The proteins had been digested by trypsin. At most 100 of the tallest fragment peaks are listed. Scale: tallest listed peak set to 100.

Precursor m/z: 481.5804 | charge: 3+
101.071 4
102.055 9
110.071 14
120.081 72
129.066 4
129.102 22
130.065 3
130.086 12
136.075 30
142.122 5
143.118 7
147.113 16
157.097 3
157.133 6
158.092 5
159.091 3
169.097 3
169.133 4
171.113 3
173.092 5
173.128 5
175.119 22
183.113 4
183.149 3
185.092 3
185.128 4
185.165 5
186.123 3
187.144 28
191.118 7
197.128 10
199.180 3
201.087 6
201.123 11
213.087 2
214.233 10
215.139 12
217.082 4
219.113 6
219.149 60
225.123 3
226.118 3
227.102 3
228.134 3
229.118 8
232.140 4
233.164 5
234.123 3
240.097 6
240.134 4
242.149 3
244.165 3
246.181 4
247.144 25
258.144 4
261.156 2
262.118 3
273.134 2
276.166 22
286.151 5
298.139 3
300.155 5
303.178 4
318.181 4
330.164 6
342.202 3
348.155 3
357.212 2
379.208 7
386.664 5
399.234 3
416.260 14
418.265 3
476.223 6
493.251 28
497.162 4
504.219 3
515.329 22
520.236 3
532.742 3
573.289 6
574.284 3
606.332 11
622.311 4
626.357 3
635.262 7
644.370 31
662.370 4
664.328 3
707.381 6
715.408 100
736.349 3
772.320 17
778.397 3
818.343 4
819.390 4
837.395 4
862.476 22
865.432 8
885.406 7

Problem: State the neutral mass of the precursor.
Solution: The expression (m/z − 1.00728) × 3 evaluates to 1441.719 Da.

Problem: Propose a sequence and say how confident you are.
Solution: KEVSEYTINFGR (confidence 99%)

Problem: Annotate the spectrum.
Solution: {"175.119": "y1", "232.140": "y2", "379.208": "y3", "493.251": "y4", "606.332": "y5", "707.381": "y6", "258.144": "b2", "357.212": "b3", "573.289": "b5", "736.349": "b6", "837.395": "b7", "158.092": "y1-NH3", "476.223": "y4-NH3", "240.134": "b2-H2O", "819.390": "b7-H2O", "102.055": "immonium E", "120.081": "immonium F", "136.075": "immonium Y"}

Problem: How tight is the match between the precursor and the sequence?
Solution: m/z (calc) = 481.5807; error = -0.5 ppm.

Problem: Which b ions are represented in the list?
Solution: b2, b3, b5, b6 and b7.